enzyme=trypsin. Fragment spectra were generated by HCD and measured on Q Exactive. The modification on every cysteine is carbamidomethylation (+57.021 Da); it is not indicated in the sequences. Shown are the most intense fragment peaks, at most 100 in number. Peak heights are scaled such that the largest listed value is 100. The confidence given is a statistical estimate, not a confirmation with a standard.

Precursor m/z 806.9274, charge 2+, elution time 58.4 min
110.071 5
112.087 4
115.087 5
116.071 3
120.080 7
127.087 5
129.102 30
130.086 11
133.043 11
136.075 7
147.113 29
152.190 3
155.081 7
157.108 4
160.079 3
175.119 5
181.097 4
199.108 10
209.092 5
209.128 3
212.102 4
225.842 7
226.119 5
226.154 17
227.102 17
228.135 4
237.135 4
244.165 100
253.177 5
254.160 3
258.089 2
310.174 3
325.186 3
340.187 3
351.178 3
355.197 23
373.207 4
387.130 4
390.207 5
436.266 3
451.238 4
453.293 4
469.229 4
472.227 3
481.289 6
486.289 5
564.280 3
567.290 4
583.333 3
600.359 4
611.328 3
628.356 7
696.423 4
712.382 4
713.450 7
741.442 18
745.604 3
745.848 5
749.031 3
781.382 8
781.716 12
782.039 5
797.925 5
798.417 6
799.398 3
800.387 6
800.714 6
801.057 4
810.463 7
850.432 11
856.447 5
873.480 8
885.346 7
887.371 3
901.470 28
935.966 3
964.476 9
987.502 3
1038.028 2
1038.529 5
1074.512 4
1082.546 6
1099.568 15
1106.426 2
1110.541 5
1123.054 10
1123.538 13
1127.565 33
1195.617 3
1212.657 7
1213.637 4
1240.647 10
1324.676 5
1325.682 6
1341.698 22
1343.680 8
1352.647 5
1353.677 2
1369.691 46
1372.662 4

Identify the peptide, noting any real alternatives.
RPNIFLCPEIEPK - almost certain

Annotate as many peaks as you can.
112.087 → immonium R-17
120.080 → immonium F
129.102 → y1-18
130.086 → y1-17
133.043 → immonium C(cam)
147.113 → y1
199.108 → int(PE-28)
209.092 → int(PE-18)
212.102 → int(PN)
226.154 → y2-18
227.102 → int(PE)
228.135 → int(NI)
237.135 → b2-17
244.165 → y2
254.160 → b2
258.089 → int(CP)
325.186 → int(PNI)
340.187 → int(PEI)
351.178 → b3-17
355.197 → y3-18
373.207 → y3
387.130 → int(CPE)
451.238 → b7^2
453.293 → a4
469.229 → int(PEIE)
481.289 → b4
486.289 → y4
564.280 → b9^2
600.359 → a5
611.328 → b5-17
628.356 → b5
712.382 → y6
741.442 → b6
797.925 → prec-18^2
798.417 → prec-17^2
873.480 → a7
901.470 → b7
1099.568 → a9
1110.541 → b9-17
1127.565 → b9
1212.657 → a10
1240.647 → b10
1341.698 → a11
1369.691 → b11